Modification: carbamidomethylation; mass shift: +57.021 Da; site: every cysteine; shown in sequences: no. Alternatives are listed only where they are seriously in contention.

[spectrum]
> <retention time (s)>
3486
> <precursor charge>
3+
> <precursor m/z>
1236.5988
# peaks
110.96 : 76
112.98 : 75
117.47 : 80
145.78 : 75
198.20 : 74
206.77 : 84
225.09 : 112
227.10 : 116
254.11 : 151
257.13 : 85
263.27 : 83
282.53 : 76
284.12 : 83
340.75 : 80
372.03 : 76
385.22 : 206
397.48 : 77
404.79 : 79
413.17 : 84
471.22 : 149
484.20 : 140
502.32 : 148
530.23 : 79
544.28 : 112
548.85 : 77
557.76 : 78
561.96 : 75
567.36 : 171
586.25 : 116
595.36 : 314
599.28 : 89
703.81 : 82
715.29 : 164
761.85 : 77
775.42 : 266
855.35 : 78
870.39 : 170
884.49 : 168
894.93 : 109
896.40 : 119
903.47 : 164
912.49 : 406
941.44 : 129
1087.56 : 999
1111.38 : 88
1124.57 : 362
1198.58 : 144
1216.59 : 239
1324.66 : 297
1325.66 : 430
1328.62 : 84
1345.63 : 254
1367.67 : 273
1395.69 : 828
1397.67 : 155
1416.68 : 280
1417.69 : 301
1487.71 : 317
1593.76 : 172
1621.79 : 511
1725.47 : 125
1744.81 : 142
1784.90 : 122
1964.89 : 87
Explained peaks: 227.10 = internal PE, 257.13 = internal GAQ, 284.12 = internal PDA, 385.22 = b3, 413.17 = internal PDAE, 471.22 = internal PSSAGA, 484.20 = internal PDAEA, 502.32 = y4, 530.23 = internal PGYPD, 544.28 = y11²⁺, 567.36 = a5, 595.36 = b5, 775.42 = y7, 894.93 = b17-NH3²⁺, 903.47 = y9, 912.49 = b8, 1087.56 = y11, 1124.57 = b10, 1198.58 = y12-H2O, 1216.59 = y12, 1324.66 = b12, 1325.66 = b12 isotope, 1328.62 = y13-NH3, 1345.63 = y13, 1395.69 = b13, 1416.68 = y14, 1417.69 = y14 isotope, 1487.71 = y15, 1621.79 = b15
Top hit: VERPLPGYPDAEAPEPSSAGAQAAEEPSGAGSEELIK selected as M+1 (prob. 90%)
Elemental formula: C159H248N42O60 | Monoisotopic mass: 3705.7646 Da | Matched intensity: 67% | Organism: Homo sapiens | Neutral mass: 3706.775 Da (M+1 peak) | Residues whose order the peaks leave open: V1-R3, P4-L5, P6-Y8, P9-D10, A11-E12, P14-E15, P16-Q22, P27-S28, G29-A30, G31-E33, E34-K37

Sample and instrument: Sample organism: Homo sapiens. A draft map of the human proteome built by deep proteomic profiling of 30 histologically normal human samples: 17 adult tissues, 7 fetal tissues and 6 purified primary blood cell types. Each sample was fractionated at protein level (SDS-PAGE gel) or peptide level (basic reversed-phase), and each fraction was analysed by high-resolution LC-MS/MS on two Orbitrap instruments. Sample conditions: clinical group: histologically normal; time: adult; material: testis; extract: basic reversed-phase peptide fractionation; method: basic reversed-phase fractionation, LTQ Orbitrap Elite; fraction: 21. Fragmentation type: HCD.